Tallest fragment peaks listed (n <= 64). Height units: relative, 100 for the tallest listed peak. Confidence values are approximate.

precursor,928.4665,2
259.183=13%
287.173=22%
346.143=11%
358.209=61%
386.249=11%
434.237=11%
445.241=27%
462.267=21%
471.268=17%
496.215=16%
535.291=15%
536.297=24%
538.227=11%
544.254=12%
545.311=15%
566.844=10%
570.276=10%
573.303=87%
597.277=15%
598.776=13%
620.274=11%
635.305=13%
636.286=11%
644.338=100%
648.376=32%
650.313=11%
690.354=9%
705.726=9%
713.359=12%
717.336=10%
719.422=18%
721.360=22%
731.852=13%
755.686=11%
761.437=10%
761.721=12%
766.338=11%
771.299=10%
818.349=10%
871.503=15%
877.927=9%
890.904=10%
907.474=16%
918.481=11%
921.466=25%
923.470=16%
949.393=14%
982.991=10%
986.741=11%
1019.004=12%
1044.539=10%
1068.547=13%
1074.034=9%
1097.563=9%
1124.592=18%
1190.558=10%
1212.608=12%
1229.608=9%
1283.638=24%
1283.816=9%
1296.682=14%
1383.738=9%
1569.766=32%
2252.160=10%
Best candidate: (+26.02)-IFASQASGFSDALTGMVK
Match probability: 0.90
PTMs: an acetaldehyde adduct on the N-terminus
Calculated monoisotopic mass: 1854.9186 Da
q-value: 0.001
Protein: Collagen alpha-1(XIV) chain (COL14A1, Q05707)
Position in protein: 899-916
Organism: Homo sapiens
Precursor neutral mass: 1854.918 Da
Residues the ladder does not order: I1-F2, S7-G8, S10-D11, G15-K18
Fragment ions: 434.237 y4 | 535.291 y5 | 648.376 y6 | 719.422 y7 | 921.466 y9 | 1068.547 y10 | 1212.608 y12 | 1283.638 y13 | 1569.766 y16 | 287.173 b2 | 358.209 b3 | 445.241 b4 | 573.303 b5 | 644.338 b6 | 713.359 b7-H2O | 1190.558 b12-H2O | 259.183 a2 | 545.311 a5

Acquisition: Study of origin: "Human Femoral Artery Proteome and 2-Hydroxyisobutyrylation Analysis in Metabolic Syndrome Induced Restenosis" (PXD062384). This sample is of Homo sapiens origin. Protease for the digest: trypsin. Tandem mass spectra were obtained on timsTOF Pro. Multiply charged fragments may be listed at their singly charged m/z, since the data were charge-deconvoluted.